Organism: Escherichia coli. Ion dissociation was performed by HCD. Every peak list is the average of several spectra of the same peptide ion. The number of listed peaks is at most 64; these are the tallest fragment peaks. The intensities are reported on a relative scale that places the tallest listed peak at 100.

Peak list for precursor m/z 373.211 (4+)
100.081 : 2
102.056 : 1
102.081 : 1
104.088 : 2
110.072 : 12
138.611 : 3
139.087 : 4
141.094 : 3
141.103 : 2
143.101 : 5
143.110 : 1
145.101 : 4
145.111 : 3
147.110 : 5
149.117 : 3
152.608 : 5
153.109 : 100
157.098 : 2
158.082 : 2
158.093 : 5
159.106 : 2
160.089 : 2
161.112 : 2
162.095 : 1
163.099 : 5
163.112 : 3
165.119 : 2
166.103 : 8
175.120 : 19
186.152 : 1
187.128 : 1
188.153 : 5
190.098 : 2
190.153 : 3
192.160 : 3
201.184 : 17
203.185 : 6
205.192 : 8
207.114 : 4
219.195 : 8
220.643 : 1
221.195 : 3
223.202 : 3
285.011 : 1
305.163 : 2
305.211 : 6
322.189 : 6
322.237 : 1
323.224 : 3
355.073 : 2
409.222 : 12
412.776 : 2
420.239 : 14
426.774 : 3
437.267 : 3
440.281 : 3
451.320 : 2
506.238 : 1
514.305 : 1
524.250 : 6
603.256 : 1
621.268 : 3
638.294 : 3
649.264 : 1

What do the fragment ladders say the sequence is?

The neutral mass is 1488.815 Da for the 4+ precursor at m/z 373.211.

y ions in order from the C-terminus, measured from water plus a proton (19.018):
y1 175.120: +156.102 = R
y2 322.189: +147.069 = F
y3 409.222: +87.033 = S
y4 524.250: +115.028 = D
y5 638.294: +114.044 = N
Beyond the last y ion, up to the whole peptide (MH+): 851.53 = a gap that could be D + K(+304.21), after taking off the terminal +304.21

These steps get as far as [851.53]NDSFR, leaving the gaps open.

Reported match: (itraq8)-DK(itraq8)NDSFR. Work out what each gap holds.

(itraq8)-DK(itraq8) weighs 851.533, for the gap of 851.53.
The peptide's calculated mass is 1488.815 Da.

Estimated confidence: 99%
Peak annotations:
y1-NH3: 158.09
y1: 175.12
y2-NH3: 305.16
intact tag: 305.21
y2: 322.19
y3: 409.22
b1: 420.24
b2²⁺: 426.77
y4-H2O: 506.24
y4: 524.25
y5-NH3: 621.27
y5: 638.29